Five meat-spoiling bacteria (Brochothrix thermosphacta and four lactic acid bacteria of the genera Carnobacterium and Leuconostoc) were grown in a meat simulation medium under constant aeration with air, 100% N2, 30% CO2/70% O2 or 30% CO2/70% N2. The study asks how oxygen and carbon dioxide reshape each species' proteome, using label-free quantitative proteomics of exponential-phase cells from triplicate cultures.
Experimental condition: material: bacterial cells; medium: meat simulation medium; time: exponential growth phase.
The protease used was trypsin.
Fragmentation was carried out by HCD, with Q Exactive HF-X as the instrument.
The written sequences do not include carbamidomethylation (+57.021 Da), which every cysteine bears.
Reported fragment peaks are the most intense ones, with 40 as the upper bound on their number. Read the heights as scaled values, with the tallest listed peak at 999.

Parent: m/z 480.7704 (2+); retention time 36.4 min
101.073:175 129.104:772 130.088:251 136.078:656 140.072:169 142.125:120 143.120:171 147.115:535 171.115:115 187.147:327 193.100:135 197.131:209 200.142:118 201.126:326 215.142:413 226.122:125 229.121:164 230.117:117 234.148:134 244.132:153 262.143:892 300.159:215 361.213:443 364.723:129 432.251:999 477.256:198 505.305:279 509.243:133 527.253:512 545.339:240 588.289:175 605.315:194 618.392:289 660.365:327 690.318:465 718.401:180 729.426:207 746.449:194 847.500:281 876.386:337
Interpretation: ELIQAMQK
ID confidence: 0.98
Formula: C41H73N11O13S | Calculated monoisotopic mass: 959.5110 Da | Mass error: +15.9 ppm | Share of listed intensity explained: 16% | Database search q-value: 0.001 | Stretches of unproven order: E1-L2, A5-Q7
Assignments: 130.088: y(1)-NH3 | 147.115: y(1) | 215.142: a(2) | 477.256: y(4) | 588.289: y(5)-NH3 | 605.315: y(5) | 718.401: y(6)